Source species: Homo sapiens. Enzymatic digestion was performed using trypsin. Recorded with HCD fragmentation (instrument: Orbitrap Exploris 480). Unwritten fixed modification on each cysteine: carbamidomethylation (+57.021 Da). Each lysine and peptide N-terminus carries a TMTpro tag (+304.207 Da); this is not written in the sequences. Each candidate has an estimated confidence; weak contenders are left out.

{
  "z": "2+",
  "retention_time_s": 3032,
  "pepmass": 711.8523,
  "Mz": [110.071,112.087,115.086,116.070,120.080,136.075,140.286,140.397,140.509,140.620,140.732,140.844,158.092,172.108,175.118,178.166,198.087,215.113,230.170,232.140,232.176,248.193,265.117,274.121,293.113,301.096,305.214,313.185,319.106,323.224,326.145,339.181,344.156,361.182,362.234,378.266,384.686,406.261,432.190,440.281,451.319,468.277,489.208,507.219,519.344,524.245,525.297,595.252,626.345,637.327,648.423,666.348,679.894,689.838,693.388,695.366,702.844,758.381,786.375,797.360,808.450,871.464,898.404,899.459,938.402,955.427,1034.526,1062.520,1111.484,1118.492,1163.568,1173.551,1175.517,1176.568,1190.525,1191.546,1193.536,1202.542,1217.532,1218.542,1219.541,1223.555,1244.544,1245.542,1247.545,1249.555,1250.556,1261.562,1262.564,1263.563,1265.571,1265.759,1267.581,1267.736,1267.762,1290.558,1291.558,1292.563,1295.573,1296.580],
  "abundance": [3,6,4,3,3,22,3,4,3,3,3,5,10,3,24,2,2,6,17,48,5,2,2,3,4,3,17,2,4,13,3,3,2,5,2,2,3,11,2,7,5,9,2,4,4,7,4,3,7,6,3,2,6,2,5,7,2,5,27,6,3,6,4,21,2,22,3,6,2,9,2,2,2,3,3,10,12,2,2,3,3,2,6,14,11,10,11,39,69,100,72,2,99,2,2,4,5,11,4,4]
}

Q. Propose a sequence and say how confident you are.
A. {"YGTCIYQ(+0.98)GR": "almost certain"}

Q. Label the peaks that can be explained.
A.
mz,ion
232.140,y2
786.375,b4
175.118,y1
955.427,y8
136.075,immonium Y
899.459,b5
305.214,whole tag
158.092,y1-17
468.277,b1
440.281,a1
524.245,y4
626.345,b3
871.464,a5
1062.520,b6
215.113,y2-17
637.327,y5
797.360,y6
112.087,immonium R-17
758.381,a4
361.182,y3
507.219,y4-17
898.404,y7
525.297,b2
319.106,int(GTC)
1034.526,a6
301.096,int(GTC-18)
702.844,precursor-18(2+)
344.156,y3-17
432.190,int(GTCI)
938.402,y8-17
1173.551,b7-18